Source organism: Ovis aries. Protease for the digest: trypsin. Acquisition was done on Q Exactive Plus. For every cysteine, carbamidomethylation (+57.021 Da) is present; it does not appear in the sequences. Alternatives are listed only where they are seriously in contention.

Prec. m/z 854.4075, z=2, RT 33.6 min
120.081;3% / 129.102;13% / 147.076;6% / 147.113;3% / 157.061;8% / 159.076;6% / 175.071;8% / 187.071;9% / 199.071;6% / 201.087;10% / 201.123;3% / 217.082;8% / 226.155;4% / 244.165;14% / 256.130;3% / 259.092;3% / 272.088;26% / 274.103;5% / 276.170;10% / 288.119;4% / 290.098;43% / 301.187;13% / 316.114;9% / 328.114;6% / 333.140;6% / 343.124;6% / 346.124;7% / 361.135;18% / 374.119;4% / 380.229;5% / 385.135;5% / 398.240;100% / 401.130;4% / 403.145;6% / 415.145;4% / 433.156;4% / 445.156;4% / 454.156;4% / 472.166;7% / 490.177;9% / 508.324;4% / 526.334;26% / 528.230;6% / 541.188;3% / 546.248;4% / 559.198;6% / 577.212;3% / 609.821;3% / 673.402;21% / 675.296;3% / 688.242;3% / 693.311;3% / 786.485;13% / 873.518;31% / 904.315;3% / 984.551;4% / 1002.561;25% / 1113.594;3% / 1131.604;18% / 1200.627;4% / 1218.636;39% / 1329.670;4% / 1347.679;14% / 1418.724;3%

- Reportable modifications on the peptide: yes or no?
  The answer is no.

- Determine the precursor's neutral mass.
  1706.800 Da [(m/z − 1.00728) × 2].

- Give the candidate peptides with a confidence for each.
  SSDAESEESLFKPGPK, probability 0.99

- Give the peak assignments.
  immonium F = 120.081; y1-H2O = 129.102; a2 = 147.076; y1 = 147.113; b2-H2O = 157.061; int(DA-CO) = 159.076; b2 = 175.071; int(DA) = 187.071; int(ES-H2O) = 199.071; int(AE) = 201.087; int(SL) = 201.123; int(ES) = 217.082; y2-H2O = 226.155; y2 = 244.165; int(EE) = 259.092; b3-H2O = 272.088; int(SDA) = 274.103; int(FK) = 276.170; int(AES) = 288.119; b3 = 290.098; y3 = 301.187; int(DAE) = 316.114; int(ESE-H2O) = 328.114; a4 = 333.140; b4-H2O = 343.124; int(ESE) = 346.124; b4 = 361.135; y4-H2O = 380.229; y4 = 398.240; int(SDAE) = 403.145; int(SEES) = 433.156; b5-H2O = 472.166; b5 = 490.177; y5 = 526.334; b6-H2O = 559.198; b6 = 577.212; y11 2+ = 609.821; y6 = 673.402; b7-H2O = 688.242; y7 = 786.485; y8 = 873.518; b9-H2O = 904.315; y9-H2O = 984.551; y9 = 1002.561; y10-H2O = 1113.594; y10 = 1131.604; y11-H2O = 1200.627; y11 = 1218.636; y12-H2O = 1329.670; y12 = 1347.679; y13 = 1418.724